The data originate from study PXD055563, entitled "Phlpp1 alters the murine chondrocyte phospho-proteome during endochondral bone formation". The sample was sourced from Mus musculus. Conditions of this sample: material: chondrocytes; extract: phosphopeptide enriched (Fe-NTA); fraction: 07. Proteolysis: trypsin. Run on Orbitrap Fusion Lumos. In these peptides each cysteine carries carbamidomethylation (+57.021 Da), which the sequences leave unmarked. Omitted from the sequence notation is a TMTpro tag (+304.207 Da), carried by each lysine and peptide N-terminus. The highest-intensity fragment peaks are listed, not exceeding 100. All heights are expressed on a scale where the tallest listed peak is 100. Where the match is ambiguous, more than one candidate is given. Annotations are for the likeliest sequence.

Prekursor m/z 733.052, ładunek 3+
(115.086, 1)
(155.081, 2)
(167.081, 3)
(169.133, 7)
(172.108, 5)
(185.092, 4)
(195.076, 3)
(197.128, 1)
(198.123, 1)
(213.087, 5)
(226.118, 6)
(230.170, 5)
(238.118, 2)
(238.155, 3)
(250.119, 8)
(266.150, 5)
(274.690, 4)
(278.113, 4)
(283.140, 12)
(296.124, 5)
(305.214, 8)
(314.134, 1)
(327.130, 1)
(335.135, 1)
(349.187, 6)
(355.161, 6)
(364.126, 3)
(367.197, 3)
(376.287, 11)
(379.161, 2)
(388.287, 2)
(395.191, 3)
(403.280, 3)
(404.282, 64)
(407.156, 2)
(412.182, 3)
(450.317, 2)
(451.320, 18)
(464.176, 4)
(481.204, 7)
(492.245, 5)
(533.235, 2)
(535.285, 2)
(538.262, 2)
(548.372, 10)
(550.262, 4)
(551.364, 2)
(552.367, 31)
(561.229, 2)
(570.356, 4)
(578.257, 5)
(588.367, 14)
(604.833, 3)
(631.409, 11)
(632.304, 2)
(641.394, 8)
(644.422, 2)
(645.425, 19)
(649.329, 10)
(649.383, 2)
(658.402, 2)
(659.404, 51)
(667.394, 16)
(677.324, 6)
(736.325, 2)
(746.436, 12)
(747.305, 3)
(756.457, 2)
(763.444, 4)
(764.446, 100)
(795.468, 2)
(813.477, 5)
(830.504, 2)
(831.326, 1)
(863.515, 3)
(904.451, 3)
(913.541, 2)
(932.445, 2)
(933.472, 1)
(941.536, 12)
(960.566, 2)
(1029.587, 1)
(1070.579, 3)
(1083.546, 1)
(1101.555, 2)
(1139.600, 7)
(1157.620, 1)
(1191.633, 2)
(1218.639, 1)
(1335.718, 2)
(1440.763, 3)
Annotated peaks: 155.081: PG internal | 167.081: PS-H2O internal | 169.133: PV-CO internal | 185.092: PS internal | 197.128: PV internal | 213.087: PD internal | 226.118: APG internal | 283.140: PGQ internal | 296.124: PDT-H2O internal | 305.214: cleaved tag | 314.134: PDT internal | 364.126: S(ph)PV internal | 376.287: a_1 | 404.282: b_1 | 412.182: PGQE internal | 451.320: y_1 | 538.262: PSAPGQ internal | 552.367: y_2 | 570.356: b_3-H2O | 588.367: b_3 | 631.409: a_4 | 641.394: b_4-H2O | 649.383: y_3-H2O | 659.404: b_4 | 667.394: y_3 | 746.436: y_4-H2O | 756.457: b_5 | 764.446: y_4 | 795.468: b_6-H2O | 813.477: b_6 | 863.515: y_5 | 913.541: a_7 | 941.536: b_7 | 960.566: y_6 | 1029.587: y_7-H3PO4 | 1070.579: b_8 | 1139.600: b_9-H3PO4 | 1335.718: b_11-H3PO4 | 1440.763: y_11-H3PO4
Possible sequences:
* VPSAPGQES(ph)PVPDTK (0.99)
Modified residues: phosphorylation on S9 | Monoisotopic mass: 2196.1325 Da | Explained intensity: 71% | Protein match: Microtubule-associated protein 1A (Map1a, Q9QYR6) | Organism: Mus musculus | Observed mass: 2196.134 Da